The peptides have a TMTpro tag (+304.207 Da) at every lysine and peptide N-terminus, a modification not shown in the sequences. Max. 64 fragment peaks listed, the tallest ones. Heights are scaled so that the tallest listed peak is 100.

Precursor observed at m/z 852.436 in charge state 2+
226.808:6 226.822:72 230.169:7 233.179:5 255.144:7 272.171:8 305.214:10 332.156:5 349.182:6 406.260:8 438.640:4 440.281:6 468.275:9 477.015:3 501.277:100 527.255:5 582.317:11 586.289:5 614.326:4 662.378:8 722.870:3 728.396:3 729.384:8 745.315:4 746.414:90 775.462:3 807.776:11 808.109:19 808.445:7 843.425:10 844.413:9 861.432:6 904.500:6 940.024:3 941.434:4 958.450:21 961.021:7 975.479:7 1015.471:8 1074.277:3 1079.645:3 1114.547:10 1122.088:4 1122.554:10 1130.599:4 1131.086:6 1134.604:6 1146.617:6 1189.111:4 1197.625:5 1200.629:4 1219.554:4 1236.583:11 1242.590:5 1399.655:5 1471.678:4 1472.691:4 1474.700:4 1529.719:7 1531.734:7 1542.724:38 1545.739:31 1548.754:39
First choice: YNFNDGVQISSR, probability 99%
PTMs: only the fixed ones; Molecular formula: C68[13C]7H115N19[15N]2O24; Calculated monoisotopic mass: 1702.8599 Da; Intensity explained: 34%; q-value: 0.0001; Species: Bdellovibrio bacteriovorus; Neutral mass: 1702.857 Da
Annotation:
- intact tag, 305.214
- y3-17, 332.156
- y3, 349.182
- a1, 440.281
- b1, 468.275
- b2, 582.317
- y7-18, 728.396
- b3, 729.384
- y7, 746.414
- b4, 843.425
- y8-17, 844.413
- y8, 861.432
- b5-17, 941.434
- b5, 958.450
- y9, 975.479
- b6, 1015.471
- b7, 1114.547
- y10, 1122.554
- y11-17, 1219.554
- y11, 1236.583
- b8, 1242.590

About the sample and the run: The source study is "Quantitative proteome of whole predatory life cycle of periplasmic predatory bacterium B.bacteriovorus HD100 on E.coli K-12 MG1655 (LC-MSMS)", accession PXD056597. Sample organism: Bdellovibrio bacteriovorus HD100. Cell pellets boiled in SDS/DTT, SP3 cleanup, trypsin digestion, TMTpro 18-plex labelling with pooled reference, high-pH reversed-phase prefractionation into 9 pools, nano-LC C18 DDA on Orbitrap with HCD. Sample details: strain: HD100 and K-12 MG1655; material: cell pellet; genotype: wild type; medium: Ca/HEPES buffer. The proteins underwent trypsin digestion. Instrument used: Orbitrap Fusion Lumos.